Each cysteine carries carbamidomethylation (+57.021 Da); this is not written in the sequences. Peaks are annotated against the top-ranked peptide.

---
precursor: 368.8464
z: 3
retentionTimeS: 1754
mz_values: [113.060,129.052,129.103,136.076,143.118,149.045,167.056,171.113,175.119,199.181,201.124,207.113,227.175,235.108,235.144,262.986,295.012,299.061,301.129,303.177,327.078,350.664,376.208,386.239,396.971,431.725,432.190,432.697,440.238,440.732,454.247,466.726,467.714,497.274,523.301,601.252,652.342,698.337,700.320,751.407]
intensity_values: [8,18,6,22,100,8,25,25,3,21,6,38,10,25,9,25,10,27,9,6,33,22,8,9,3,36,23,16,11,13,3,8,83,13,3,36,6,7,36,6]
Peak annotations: 175.119 y1 | 601.252 y4 | 301.129 y4^2 | 700.320 y5 | 350.664 y5^2 | 467.714 y7^2 | 171.113 b2 | 143.118 a2 | 207.113 internal AY-28 | 235.108 internal AY | 136.076 Imm-Y
Suggested sequence: GLAYVCHQ(+0.98)R
Estimated confidence: 0.98
Next best: none
Modifications: deamidation on Q8; Chemical formula: C47H73N15O14S; Calculated mass: 1103.5182 Da; Mass error: -0.8 ppm; Intensity explained: 51%; Bond coverage: 4 of 8; Source protein: Glutamine--tRNA ligase (QARS1, P47897); Residues: 353-361; Neutral mass: 1103.517 Da; Stretches of unproven order: G1-L2, A3-Y4, C6-Q8

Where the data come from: Sample: Homo sapiens. Protease: trypsin. MS/MS fragmentation: HCD.